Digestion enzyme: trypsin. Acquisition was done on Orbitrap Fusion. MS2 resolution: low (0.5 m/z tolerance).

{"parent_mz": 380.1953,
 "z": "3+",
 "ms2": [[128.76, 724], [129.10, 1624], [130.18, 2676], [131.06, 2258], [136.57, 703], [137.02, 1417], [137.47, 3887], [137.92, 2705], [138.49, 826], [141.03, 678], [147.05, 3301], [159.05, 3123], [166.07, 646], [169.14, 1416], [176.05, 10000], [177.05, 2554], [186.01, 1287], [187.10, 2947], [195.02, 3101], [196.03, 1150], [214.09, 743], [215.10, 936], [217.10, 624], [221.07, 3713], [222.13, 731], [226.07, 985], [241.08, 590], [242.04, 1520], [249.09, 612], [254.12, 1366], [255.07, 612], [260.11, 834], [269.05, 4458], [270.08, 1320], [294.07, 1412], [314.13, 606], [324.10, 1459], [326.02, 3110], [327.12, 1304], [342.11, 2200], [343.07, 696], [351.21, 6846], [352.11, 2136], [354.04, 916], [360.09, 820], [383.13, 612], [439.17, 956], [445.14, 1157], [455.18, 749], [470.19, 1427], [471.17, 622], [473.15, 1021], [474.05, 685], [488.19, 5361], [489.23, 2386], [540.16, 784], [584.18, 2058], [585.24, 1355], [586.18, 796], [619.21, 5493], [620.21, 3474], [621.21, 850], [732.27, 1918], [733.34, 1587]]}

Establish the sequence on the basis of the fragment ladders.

The precursor ion (m/z 380.1953, charge 3+) has a neutral mass of 1137.564 Da.

Take water plus a proton (19.018) as the start and read the y series from the C-terminus:
y1 147.05: +128.03 = K/Q
y2 294.07: +147.02 = F
y3 351.21: +57.14 = G
y4 488.19: +136.98 = H
y5 619.21: +131.02 = M
y6 732.27: +113.06 = L/I
What remains between the final y ion and the whole peptide (MH+)? 406.30 = a gap, left open

These singly charged ions give only part of the sequence: {406.30}LMHGF(K/Q). L stands for leucine or isoleucine, which have the same mass.

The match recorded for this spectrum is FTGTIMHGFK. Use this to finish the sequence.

Gap 406.30 -> FTGT (406.185)
Peptide mass: 1137.564 Da (calculated).

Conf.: 0.99
Fragment ions: y1 = 147.05, y2 = 294.07, y3 = 351.21, y3^2 = 176.05, y4 = 488.19, y5 = 619.21, y6 = 732.27, b2 = 249.09, b6^2 = 326.02, y4-18 = 470.19, a2 = 221.07, y3 isotope = 352.11, y4 isotope = 489.23